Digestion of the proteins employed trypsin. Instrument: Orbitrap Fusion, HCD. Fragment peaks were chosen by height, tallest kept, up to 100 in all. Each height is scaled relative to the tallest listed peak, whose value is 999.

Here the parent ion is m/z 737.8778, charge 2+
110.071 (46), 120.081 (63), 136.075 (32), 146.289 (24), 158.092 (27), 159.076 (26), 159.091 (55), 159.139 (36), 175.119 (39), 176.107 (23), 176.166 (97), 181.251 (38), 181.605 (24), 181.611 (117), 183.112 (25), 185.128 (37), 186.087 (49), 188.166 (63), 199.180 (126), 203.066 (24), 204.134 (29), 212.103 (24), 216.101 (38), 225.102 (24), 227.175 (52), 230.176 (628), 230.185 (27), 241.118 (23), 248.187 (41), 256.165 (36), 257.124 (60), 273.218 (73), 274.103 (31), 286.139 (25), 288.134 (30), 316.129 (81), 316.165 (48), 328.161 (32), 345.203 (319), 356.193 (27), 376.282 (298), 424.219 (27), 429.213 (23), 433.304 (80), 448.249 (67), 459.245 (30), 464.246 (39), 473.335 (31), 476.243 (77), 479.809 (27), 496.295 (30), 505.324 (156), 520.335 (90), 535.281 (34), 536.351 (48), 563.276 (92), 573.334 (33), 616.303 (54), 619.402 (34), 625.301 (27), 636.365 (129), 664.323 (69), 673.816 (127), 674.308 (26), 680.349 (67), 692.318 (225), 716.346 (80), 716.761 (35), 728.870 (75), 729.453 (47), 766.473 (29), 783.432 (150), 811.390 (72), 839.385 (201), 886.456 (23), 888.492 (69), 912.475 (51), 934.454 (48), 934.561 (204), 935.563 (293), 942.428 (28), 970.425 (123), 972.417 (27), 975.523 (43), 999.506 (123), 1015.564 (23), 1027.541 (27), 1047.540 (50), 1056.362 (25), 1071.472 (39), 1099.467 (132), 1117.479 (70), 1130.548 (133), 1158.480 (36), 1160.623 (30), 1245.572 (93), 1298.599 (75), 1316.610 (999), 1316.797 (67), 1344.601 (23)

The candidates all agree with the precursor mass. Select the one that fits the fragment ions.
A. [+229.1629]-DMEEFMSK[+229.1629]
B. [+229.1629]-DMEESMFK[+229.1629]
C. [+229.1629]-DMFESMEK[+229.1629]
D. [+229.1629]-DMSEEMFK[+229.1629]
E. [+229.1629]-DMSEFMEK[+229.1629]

Option E, [+229.1629]-DMSEFMEK[+229.1629].

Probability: 0.99
Labelled peaks:
Imm-F 120.081
b1 345.203
y1 376.282
a2 448.249
b2 476.243
y2 505.324
a3 535.281
b3 563.276
y3 636.365
a4 664.323
b4-H2O 674.308
b4 692.318
p-H2O(2+) 728.870
y4 783.432
a5 811.390
b5 839.385
y5 912.475
a6 942.428
b6 970.425
y6 999.506
a7 1071.472
b7 1099.467
y7 1130.548